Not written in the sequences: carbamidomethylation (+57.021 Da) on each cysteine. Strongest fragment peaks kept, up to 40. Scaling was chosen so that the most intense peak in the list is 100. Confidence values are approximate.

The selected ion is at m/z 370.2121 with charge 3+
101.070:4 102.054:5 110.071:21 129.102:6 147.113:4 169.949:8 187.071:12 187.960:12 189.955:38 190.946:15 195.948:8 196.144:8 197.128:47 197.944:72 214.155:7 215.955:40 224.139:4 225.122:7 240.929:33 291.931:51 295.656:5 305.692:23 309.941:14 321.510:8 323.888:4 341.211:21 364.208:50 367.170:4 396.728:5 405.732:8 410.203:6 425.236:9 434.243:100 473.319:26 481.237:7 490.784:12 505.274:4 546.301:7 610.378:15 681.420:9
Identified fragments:
101.07	a1
102.05	imm. E
110.07	imm. H
129.10	y1-H2O
147.11	y1
187.07	int(GE)
214.16	a2
224.14	b2-H2O
225.12	b2-NH3
305.69	y5^2
341.21	y6^2
364.21	precursor-H2O^3
396.73	y7-H2O^2
405.73	y7^2
410.20	b4-H2O
425.24	y8-H2O^2
434.24	y8^2
473.32	y4
481.24	b5-H2O
490.78	y9^2
610.38	y5
681.42	y6
Proposed peptide: QLGEAHGRLK (0.99)
Molecular formula: C47H81N17O14
Theoretical neutral mass: 1107.6149 Da
Precursor error: -0.4 ppm
Intensity explained: 49%
Cleavages seen: 7 of 9
Source protein: Early endosome antigen 1 (EEA1, Q15075)
Residues: 429-438
Order not fixed by the main ion series: G7-L9

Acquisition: Sample from Homo sapiens. Protease used: trypsin. Spectra were acquired by HCD fragmentation.